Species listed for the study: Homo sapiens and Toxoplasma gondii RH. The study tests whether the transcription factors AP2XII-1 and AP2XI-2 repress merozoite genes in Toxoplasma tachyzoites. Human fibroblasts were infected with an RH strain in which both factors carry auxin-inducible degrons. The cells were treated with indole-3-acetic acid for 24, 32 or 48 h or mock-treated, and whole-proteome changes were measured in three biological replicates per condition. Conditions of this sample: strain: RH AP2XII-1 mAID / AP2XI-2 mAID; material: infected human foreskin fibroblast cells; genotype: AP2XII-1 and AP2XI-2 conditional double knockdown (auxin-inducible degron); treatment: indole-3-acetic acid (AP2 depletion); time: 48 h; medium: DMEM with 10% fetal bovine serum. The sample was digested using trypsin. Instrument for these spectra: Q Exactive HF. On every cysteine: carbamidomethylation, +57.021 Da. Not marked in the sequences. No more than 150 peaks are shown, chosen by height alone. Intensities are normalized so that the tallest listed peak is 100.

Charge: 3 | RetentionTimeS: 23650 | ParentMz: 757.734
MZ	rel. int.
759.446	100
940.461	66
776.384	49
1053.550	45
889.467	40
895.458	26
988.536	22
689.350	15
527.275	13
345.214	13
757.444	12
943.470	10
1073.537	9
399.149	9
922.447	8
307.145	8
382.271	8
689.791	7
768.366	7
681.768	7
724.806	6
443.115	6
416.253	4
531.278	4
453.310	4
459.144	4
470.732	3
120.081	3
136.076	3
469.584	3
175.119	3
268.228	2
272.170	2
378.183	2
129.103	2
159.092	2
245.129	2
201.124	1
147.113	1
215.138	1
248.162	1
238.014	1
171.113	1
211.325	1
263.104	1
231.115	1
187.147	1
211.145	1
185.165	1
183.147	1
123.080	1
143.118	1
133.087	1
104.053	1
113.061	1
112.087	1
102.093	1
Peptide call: (ac)-AMKYVAAYLMVVLSGTDAPTK
Match confidence: 99%
Modified residues: acetylation on the N-terminus; Monoisotopic mass: 2270.1691 Da; Intensity explained: 54%; Bonds covered: 11 of 20; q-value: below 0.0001; Precursor neutral mass: 2270.180 Da; Order not shown by the fragments: A1-Y8, M10-V11, G15-T16
Annotated peaks:
940.46 → b8
776.38 → y8
1053.55 → b9
889.47 → y9
988.54 → y10
689.35 → y7
527.28 → b9²⁺
345.21 → y3
922.45 → b8-H2O
416.25 → y4
531.28 → y5
470.73 → b8²⁺
136.08 → immonium Y
129.10 → y1-H2O
201.12 → int(LS)
147.11 → y1
248.16 → y2
171.11 → int(VA)
231.12 → int(MV)
143.12 → int(VA-CO)
104.05 → immonium M